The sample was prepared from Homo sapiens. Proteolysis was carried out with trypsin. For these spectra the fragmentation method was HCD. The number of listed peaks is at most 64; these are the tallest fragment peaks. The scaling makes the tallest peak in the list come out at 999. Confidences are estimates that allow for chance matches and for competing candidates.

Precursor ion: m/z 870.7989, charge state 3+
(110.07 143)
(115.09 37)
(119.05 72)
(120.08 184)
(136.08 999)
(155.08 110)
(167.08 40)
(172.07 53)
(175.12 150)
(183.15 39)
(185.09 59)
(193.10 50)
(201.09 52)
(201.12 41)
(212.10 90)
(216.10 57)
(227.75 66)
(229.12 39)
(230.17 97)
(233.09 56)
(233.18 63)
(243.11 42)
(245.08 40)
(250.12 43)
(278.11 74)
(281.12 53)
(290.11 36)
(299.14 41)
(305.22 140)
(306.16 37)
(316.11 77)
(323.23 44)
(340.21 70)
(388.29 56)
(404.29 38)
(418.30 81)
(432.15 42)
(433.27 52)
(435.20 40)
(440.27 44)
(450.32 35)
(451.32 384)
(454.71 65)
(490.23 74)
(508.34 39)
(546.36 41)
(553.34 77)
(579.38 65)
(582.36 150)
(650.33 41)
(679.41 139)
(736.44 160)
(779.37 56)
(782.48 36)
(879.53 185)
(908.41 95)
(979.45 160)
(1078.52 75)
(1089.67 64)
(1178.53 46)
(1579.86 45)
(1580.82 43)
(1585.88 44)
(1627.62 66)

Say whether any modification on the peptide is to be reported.
Yes; a TMTpro tag on the N-terminus, carbamidomethylation on C3 and a TMTpro tag on K18.

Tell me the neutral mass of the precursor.
M = (m/z − 1.00728) × 3 = 2609.375 Da.

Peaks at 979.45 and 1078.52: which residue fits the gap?
The gap comes to 99.07. The residue that fits is valine (V), residue mass 99.07.

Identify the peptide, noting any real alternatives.
(tmtpro)-QGC(cam)EEAVSQVEPLPSLMK(tmtpro)
Posterior probability: 0.99
Lower-ranked matches: n/a

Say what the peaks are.
  451.32 y1
  879.53 y5
  979.45 b6
  582.36 y2
  305.22 cleaved tag
  908.41 b5
  1078.52 b7
  1089.67 y7
  779.37 b4
  433.27 b1
  440.27 y5 2+
  650.33 b3
  782.48 y4

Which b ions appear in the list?
b1, b3, b4, b5, b6 and b7.

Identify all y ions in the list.
y1, y2, y4, y5 and y7.

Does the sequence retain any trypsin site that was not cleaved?
It has none.

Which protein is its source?
Germinal-center associated nuclear protein (MCM3AP, O60318), residues 272 to 289.